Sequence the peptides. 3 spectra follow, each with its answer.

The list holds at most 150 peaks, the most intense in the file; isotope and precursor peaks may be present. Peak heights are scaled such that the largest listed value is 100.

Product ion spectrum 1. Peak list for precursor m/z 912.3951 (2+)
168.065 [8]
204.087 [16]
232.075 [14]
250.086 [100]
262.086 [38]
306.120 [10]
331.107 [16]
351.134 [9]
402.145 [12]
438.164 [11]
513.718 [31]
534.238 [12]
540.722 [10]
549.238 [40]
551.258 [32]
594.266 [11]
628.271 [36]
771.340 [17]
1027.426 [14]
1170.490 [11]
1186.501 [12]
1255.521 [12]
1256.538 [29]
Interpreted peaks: 250.086 = y2 +C[+57.0215]A | 351.134 = y3 +T | 438.164 = y4 +S | 551.258 = b5 | 771.340 = b7 +GY | 1186.501 = b12 | 232.075 = y2-H2O | 306.120 = b3-NH3 | 534.238 = b5-NH3 | 513.718 = b10-H2O(2+) | 549.238 = b11-H2O(2+) | 1255.521 = b13-H2O | 628.271 = b13-H2O(2+) | 262.086 = int TC[+57.0215]
Candidates, best first: {"QGHVEGYEGSAASISTC[+57.0215]A": "fairly high"}
Modified residues: carbamidomethylation on C17 | Formula: C74H114N22O30S | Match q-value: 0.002

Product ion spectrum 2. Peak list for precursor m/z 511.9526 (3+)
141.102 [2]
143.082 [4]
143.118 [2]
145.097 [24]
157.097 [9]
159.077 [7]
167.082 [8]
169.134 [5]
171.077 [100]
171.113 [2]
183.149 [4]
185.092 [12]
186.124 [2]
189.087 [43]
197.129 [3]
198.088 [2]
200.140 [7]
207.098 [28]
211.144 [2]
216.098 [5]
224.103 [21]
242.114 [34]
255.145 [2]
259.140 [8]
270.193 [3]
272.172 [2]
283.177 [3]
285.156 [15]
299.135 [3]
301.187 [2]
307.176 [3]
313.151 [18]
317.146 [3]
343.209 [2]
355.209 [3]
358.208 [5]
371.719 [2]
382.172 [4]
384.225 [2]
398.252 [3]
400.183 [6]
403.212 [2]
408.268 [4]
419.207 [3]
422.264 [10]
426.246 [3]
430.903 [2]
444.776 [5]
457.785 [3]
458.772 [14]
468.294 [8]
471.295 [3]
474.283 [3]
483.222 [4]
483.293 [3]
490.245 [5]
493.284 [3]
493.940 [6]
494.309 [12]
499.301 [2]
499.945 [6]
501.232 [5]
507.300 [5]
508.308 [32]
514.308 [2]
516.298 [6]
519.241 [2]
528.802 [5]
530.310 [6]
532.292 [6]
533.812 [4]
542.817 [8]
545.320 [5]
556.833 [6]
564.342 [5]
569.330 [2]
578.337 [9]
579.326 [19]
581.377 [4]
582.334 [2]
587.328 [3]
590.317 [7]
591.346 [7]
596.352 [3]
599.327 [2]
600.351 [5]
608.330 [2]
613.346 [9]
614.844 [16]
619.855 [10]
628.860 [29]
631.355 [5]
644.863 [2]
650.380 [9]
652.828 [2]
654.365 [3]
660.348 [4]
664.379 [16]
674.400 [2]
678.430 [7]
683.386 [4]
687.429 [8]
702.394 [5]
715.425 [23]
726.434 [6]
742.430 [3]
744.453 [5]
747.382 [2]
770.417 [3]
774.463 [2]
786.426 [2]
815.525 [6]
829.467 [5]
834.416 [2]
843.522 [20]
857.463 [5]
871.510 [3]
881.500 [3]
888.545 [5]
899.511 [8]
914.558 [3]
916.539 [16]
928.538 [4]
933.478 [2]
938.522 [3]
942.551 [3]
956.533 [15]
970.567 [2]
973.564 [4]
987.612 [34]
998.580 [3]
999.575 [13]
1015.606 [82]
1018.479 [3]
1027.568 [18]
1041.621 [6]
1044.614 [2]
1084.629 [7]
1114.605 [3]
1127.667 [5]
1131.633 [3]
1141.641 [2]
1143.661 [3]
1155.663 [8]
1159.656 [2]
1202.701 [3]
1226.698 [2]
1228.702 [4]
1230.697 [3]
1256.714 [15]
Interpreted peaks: 207.098 = y2 +ST | 519.241 = y6 | 301.187 = b3 +TAK | 358.208 = b4 +G | 471.295 = b5 +L | 774.463 = b7 +FR | 916.539 = b9 +AA | 458.772 = b9(2+) | 1015.606 = b10 +V | 508.308 = b10(2+) | 556.833 = b11(2+) +P | 600.351 = b12(2+) +S | 1256.714 = b13 +G | 628.860 = b13(2+) | 664.379 = b14(2+) +A | 189.087 = y2-H2O | 317.146 = y4-H2O | 501.232 = y6-H2O | 608.330 = y13-H2O(2+) | 283.177 = b3-H2O | 899.511 = b9-NH3 | 998.580 = b10-NH3 | 499.301 = b10-H2O(2+) | 591.346 = b12-H2O(2+) | 619.855 = b13-H2O(2+) | 145.097 = a2 | 888.545 = a9 | 987.612 = a10 | 198.088 = int SGA-H2O | 216.098 = int SGA | 224.103 = int PSG-H2O | 242.114 = int PSG | 313.151 = int PSGA | 398.252 = int RAAV | 400.183 = int PSGAS | 474.283 = int GLFR
Candidates, best first: {"TAKGLFRAAVPSGAST": "high"}
Modified residues: none | Formula: C67H112N20O21 | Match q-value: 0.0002

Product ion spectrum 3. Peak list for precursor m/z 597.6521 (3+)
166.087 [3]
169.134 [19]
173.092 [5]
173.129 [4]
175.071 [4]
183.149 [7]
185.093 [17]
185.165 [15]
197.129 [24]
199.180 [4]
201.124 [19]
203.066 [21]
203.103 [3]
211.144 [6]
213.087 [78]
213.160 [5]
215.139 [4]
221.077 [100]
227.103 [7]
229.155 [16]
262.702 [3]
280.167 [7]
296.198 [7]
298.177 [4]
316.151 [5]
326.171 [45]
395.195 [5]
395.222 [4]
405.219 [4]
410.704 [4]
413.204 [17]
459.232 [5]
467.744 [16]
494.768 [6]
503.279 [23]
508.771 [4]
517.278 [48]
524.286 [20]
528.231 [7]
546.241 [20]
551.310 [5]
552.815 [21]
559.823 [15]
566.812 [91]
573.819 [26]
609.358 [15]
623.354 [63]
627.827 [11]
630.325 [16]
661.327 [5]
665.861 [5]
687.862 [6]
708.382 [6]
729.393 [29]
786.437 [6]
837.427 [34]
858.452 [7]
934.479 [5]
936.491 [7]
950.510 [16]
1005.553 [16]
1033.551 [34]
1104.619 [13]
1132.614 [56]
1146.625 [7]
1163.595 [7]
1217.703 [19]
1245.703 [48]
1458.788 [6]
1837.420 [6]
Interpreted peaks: 221.077 = y2 +SD | 546.241 = y5 +PDL | 708.382 = b5 | 837.427 = b6 +E | 934.479 = b7 +P | 467.744 = b7(2+) | 1033.551 = b8 +V | 517.278 = b8(2+) | 1132.614 = b9 +V | 566.812 = b9(2+) | 1245.703 = b10 +L | 623.354 = b10(2+) | 729.393 = b12(2+) +PD | 203.066 = y2-H2O | 316.151 = y3-H2O | 528.231 = y5-H2O | 410.704 = b6-NH3(2+) | 459.232 = b7-NH3(2+) | 1005.553 = a8 | 1104.619 = a9 | 1217.703 = a10 | 169.134 = int PV-CO | 173.129 = int LS-CO | 183.149 = int LP-CO | 185.093 = int PD-CO | 185.165 = int VL-CO | 197.129 = int PV | 201.124 = int LS | 211.144 = int LP | 213.087 = int PD | 213.160 = int VL | 227.103 = int EP | 296.198 = int PVV | 326.171 = int EPV | 413.204 = int PDLS
Candidates, best first: {"KFRFEEPVVLPDLSD": "high"}
Modified residues: none | Formula: C83H127N19O25 | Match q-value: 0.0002

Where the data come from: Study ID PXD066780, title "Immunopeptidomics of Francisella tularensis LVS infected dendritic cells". No protease was used to prepare these peptides. Mass spectrometer: Q Exactive.